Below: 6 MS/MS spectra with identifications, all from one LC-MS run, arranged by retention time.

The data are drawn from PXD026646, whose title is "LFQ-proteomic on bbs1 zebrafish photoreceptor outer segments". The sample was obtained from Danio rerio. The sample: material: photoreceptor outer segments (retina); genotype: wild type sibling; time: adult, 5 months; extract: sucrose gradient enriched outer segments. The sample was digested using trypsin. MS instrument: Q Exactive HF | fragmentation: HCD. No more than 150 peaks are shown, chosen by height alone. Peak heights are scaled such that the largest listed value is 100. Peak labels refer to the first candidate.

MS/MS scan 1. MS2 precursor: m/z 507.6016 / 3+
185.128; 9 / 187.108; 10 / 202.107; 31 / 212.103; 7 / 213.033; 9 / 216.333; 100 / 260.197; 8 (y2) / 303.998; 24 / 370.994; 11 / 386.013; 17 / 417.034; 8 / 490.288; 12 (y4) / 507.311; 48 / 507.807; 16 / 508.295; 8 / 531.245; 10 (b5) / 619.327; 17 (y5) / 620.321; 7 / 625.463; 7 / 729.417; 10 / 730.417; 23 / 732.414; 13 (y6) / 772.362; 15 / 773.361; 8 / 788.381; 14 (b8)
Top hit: TKGEDVSALETELK via the M+1 peak [0.90]
Mods: none; Calculated monoisotopic mass: 1518.7777 Da; Protein: Glutathione S-transferase omega (gsto1, Q6DHK5)

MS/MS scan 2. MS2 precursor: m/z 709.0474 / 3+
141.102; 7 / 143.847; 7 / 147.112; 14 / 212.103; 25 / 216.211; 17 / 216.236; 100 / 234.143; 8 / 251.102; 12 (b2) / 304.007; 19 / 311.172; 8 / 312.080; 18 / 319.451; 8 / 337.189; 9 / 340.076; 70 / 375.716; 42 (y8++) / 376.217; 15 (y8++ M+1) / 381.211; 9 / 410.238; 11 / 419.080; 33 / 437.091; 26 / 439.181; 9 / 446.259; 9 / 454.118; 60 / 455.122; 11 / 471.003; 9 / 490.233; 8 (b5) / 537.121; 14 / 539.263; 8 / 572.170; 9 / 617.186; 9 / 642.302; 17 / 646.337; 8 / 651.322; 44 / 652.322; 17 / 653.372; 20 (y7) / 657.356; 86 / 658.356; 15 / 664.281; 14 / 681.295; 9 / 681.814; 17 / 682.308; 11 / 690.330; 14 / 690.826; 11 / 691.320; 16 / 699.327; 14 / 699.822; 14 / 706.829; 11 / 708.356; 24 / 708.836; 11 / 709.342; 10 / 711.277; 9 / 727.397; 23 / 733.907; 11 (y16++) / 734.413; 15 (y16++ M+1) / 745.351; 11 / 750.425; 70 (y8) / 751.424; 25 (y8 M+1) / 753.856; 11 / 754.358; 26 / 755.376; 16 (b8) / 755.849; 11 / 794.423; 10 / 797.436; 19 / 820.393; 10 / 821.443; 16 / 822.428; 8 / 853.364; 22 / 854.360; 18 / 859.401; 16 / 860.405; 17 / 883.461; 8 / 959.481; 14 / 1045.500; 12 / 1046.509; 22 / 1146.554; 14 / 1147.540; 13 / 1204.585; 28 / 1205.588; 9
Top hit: SYAPAPAPPPPSAVAPPAAAAPR via the M+1 peak [0.85]
Mods: none; Calculated monoisotopic mass: 2123.1164 Da; Protein: Chchd2l protein (chchd2, Q6PBS8)

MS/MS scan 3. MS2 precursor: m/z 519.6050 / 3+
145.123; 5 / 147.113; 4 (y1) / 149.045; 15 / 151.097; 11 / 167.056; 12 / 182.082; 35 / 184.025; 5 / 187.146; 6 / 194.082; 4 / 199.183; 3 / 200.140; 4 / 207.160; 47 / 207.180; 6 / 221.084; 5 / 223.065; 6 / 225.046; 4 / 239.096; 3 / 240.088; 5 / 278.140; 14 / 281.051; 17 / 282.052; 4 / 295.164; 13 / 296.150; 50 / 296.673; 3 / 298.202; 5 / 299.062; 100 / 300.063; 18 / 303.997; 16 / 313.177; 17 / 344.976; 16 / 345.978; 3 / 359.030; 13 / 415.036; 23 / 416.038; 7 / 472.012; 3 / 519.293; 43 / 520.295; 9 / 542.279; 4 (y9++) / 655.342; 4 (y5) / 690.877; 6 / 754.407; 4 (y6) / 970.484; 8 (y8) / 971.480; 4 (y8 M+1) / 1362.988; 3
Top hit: GSNITLSEVLEEHK via the M+1 peak [0.85]
Mods: none; Calculated monoisotopic mass: 1554.7890 Da; Protein: WD repeat-containing protein 54 isoform X1 (wdr54, A0AC58JIG6)

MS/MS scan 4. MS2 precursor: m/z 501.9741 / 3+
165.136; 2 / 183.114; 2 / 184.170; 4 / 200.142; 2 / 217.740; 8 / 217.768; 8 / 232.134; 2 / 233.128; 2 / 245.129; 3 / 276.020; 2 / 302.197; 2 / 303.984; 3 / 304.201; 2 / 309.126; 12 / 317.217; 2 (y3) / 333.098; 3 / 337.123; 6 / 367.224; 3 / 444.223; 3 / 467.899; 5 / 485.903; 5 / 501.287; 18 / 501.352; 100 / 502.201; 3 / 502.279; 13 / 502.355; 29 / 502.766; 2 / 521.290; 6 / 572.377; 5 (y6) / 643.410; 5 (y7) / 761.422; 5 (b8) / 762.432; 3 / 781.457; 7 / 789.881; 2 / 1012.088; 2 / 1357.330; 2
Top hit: IGLHSGPVVAGVVGLK via the M+1 peak [0.90]
Mods: none; Calculated monoisotopic mass: 1501.8980 Da; Protein: Retinal guanylyl cyclase 1 isoform X1 (gucy2d, A0AC58JH69)

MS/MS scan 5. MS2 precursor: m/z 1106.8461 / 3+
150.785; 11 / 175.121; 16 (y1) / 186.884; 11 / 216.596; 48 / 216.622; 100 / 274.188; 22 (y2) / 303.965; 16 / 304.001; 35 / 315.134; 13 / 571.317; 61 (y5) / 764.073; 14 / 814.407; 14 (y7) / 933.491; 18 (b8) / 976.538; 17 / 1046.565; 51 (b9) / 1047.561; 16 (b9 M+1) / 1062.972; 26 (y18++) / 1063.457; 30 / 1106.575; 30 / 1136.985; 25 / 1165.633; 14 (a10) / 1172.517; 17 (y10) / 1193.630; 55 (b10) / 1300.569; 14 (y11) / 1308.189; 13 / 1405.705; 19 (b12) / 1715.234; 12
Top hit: RGELVSYQIFPDPEEEQQDQDQDPAEVR via the M+1 peak [0.90]
Mods: none; Calculated monoisotopic mass: 3316.5120 Da; Protein: Protein LBH-like (si:ch1073-303d10.1, A0A0R4IXP5)

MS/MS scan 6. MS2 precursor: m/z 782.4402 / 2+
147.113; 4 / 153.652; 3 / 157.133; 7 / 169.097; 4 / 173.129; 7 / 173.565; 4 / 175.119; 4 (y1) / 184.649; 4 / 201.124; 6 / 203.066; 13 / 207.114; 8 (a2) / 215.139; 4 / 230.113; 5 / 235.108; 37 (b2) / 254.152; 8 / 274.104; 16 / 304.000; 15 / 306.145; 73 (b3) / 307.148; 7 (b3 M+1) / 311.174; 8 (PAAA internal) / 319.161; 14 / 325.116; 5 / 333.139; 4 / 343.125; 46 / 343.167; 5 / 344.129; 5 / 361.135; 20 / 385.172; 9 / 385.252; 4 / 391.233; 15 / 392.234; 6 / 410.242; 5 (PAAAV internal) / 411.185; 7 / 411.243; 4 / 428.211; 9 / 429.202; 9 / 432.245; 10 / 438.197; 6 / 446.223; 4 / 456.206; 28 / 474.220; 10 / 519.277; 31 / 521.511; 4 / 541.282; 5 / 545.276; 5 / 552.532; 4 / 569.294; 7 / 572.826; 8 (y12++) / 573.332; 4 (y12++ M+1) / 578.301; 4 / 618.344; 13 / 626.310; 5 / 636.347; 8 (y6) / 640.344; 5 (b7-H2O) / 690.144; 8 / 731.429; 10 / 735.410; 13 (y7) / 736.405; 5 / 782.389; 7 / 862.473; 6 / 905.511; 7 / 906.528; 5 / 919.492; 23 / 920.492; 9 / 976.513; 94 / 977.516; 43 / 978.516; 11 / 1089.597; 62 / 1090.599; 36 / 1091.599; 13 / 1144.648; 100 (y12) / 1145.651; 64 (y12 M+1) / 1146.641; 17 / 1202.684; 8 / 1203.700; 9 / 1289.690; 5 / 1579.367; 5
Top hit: YAAIPAAAVVGLGSFR via the M+1 peak [0.85]
Mods: none; Calculated monoisotopic mass: 1561.8617 Da; Protein: MICOS complex subunit (apool, Q58EI3)